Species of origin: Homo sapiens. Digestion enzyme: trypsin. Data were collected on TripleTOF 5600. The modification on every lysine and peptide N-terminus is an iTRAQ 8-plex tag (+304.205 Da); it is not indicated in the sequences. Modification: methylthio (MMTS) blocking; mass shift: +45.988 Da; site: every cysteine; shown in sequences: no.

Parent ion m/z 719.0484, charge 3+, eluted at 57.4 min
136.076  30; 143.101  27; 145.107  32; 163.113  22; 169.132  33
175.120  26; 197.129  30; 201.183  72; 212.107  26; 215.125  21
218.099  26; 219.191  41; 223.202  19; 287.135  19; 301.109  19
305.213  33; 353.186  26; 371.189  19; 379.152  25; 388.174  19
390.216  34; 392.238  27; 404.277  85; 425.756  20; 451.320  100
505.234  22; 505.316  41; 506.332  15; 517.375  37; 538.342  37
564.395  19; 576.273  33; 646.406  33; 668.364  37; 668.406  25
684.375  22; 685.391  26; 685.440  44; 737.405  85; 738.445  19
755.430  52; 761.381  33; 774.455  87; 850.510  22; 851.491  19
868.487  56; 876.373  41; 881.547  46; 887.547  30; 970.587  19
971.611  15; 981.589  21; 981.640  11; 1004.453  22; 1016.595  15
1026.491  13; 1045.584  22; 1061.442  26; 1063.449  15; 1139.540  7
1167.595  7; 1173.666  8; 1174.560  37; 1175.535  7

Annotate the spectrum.
175.120 y1 | 390.216 y3 | 505.234 y4 | 576.273 y5 | 876.373 y8 | 1004.453 y9 | 1061.442 y10 | 1174.560 y11 | 392.238 b1 | 755.430 b4 | 981.589 b6 | 737.405 b4-H2O | 850.510 b5-H2O | 136.076 imm. Y | 305.213 tag ion

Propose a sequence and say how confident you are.
SIYSLILGQDNAADQSR (99%)

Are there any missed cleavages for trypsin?
None.

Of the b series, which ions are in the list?
b1, b4 and b6.

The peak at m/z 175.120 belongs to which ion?
m/z 175.120 is due to y1, that is, the last residue (R), charge 1+.